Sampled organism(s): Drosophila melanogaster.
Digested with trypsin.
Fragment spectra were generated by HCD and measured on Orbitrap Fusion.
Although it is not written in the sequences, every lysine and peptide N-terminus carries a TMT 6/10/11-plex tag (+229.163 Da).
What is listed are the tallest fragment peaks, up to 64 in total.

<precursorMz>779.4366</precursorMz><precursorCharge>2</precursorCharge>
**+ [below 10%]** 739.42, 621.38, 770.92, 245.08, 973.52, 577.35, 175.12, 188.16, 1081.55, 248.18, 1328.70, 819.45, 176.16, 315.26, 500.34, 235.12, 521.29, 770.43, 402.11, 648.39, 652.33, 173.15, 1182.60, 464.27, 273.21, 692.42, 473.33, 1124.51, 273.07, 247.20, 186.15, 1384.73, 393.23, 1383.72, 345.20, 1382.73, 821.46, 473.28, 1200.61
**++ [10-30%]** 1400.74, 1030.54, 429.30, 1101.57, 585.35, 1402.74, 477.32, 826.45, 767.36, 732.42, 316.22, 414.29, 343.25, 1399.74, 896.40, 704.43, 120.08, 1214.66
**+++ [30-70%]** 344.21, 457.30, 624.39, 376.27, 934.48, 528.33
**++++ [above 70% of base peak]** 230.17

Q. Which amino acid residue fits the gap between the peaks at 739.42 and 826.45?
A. The gap amounts to 87.03; the matching residue is serine (S) at residue mass 87.03.

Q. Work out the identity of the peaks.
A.
- whole tag, 230.17
- b(1), 344.21
- b(2), 457.30
- y(3), 624.39
- y(1), 376.27
- b(7), 934.48
- b(3), 528.33
- y(7), 1030.54
- a(2), 429.30
- y(8), 1101.57
- b(4), 585.35
- y(2), 477.32
- y(5), 826.45
- b(5), 732.42
- a(1), 316.22
- a(5), 704.43
- F immonium, 120.08
- y(9), 1214.66
- y(4), 739.42
- prec-17^2+, 770.92
- y(6), 973.52
- b(8), 1081.55
- b(6), 819.45
- a(3), 500.34
- prec-18^2+, 770.43
- b(9), 1182.60

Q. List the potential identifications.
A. NLAGFSDFTK
Est. probability: 0.99
Lower-ranked matches: none close

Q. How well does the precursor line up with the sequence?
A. Compared with the calculated m/z (779.4375), the error amounts to -1.1 ppm.

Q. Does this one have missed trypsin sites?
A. No.

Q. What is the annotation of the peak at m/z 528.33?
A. The peak at m/z 528.33 is b(3): the first 3 residues (NLA), charge 1+.